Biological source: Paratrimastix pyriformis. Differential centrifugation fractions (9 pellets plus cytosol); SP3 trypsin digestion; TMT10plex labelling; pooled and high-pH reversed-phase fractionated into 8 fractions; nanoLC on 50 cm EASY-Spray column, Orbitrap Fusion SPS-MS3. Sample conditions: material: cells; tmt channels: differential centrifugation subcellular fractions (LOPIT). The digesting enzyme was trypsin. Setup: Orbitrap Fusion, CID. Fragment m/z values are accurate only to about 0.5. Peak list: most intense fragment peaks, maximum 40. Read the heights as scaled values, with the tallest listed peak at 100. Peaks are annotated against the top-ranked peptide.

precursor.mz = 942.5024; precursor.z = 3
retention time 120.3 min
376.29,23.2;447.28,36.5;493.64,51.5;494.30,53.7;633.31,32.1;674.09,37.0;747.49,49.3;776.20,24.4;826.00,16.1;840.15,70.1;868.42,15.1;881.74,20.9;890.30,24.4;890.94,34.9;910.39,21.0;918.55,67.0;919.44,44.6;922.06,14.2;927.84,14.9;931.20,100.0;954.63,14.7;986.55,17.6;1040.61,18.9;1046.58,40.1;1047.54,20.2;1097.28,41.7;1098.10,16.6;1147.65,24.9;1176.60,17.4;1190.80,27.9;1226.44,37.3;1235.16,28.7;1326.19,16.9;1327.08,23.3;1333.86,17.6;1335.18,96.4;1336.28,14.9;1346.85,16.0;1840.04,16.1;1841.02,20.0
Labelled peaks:
376.29: y1+ +K(tmt)
447.28: y2+ +A
633.31: y3+ +W
747.49: y4+ +N
918.55: y6+ +GN
1046.58: y8+ +GA
1147.65: y9+ +T
1840.04: y15+
986.55: b6+
493.64: b6++
1346.85: b9+ +NFV
674.09: b9++
776.20: b11++ +FG
840.15: b12++ +Q
890.94: b13++ +T
954.63: b15++ +GA
1097.28: b18++ +GNN
881.74: b13-H2O++
910.39: b14-H2O++ or b14-NH3++
919.44: y6+ M+1
1047.54: y8+ M+1
1841.02: y15+ M+1
Top hit: (tmt)-QIFRPDNFVFGQTGAGNNWAK(tmt)
Certainty: firm, 99%
Next best: none close
Modified residues: a TMT 6/10/11-plex tag on the N-terminus and a TMT 6/10/11-plex tag on K21
Chemical formula: C124[13C]8H195N33[15N]2O34
Calculated mass: 2824.4815 Da
Precursor error: +1.4 ppm
Cleavages seen: 10 of 20
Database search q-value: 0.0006
Neutral mass: 2824.485 Da
Order taken from the database: Q1-D6, N7-V9, F10-G11, G14-A15, G16-N17